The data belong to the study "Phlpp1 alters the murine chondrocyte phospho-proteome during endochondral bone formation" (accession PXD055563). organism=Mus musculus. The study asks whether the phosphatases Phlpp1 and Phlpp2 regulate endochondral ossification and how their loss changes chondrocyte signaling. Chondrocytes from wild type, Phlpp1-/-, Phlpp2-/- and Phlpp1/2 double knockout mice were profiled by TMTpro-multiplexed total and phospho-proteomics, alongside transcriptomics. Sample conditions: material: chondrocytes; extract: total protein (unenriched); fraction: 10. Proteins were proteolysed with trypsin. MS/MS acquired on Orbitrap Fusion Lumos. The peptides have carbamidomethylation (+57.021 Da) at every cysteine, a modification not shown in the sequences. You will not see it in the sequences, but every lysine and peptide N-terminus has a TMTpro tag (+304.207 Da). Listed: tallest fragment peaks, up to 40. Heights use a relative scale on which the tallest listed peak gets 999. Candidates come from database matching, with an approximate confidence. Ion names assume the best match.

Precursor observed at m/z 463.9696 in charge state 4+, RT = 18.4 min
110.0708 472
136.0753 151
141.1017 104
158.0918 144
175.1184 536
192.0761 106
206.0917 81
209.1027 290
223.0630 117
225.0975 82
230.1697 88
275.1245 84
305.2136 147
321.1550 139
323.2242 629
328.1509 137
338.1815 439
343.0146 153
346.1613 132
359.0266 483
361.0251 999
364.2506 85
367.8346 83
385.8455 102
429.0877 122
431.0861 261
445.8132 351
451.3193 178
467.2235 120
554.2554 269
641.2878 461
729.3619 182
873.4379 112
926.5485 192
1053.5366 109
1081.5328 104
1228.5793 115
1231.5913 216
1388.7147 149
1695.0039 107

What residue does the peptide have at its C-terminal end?
It is arginine (R).

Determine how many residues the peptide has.
A total of 13 residues.

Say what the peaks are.
175.1184: y1 +R
338.1815: y2 +Y
467.2235: y3 +E
554.2554: y4 +S
641.2878: y5 +S
1081.5328: b7
158.0918: y1-NH3
321.1550: y2-NH3
1053.5366: a7
110.0708: immonium H
136.0753: immonium Y
305.2136: intact tag

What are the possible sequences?
AHHSSQEMSSEYR
Probability correct: 0.99

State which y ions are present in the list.
y1, y2, y3, y4 and y5.

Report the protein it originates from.
Ethanolamine-phosphate cytidylyltransferase (Pcyt2, Q922E4), residues 159 to 171; the same sequence is also encoded elsewhere (other genes: 1).